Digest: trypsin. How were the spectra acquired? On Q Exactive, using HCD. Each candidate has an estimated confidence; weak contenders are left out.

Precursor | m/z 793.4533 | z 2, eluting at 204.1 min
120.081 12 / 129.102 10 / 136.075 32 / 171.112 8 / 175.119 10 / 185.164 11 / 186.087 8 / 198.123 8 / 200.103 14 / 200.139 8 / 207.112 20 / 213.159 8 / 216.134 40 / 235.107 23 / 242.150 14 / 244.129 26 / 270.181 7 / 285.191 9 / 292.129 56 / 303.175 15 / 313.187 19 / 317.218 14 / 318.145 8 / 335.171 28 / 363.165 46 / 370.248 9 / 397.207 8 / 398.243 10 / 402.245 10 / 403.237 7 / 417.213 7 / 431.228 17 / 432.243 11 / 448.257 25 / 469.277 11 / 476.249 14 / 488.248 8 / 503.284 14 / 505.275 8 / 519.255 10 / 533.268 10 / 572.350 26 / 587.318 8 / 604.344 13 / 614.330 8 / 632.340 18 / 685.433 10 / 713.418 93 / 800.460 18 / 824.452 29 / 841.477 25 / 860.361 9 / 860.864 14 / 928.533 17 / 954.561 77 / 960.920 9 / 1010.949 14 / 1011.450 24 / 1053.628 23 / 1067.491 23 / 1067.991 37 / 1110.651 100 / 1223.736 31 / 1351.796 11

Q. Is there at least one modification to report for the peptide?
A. No, there is none to report.

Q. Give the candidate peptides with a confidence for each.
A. YAGALGVLQPLADGLK
Posterior probability: 0.99

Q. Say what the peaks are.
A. 129.102 -> y1-H2O, 136.075 -> imm. Y, 171.112 -> internal LG, 185.164 -> internal VL-CO, 200.103 -> internal AGA, 207.112 -> a2, 213.159 -> internal VL, 235.107 -> b2, 242.150 -> internal LQ, 270.181 -> internal LGV, 292.129 -> b3, 313.187 -> internal AGAL, 317.218 -> y3, 335.171 -> a4, 363.165 -> b4, 397.207 -> internal PLAD, 432.243 -> y4, 448.257 -> a5, 476.249 -> b5, 503.284 -> y5, 505.275 -> a6, 533.268 -> b6, 604.344 -> a7, 614.330 -> b7-H2O, 632.340 -> b7, 713.418 -> y7, 824.452 -> y8-NH3, 841.477 -> y8, 954.561 -> y9, 1053.628 -> y10, 1110.651 -> y11, 1223.736 -> y12, 1351.796 -> y14

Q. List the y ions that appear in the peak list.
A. y3, y4, y5, y7, y8, y9, y10, y11, y12 and y14.

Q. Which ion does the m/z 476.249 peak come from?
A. The peak at m/z 476.249 is assigned to b5, which represents the first 5 residues (YAGAL), charge 1+.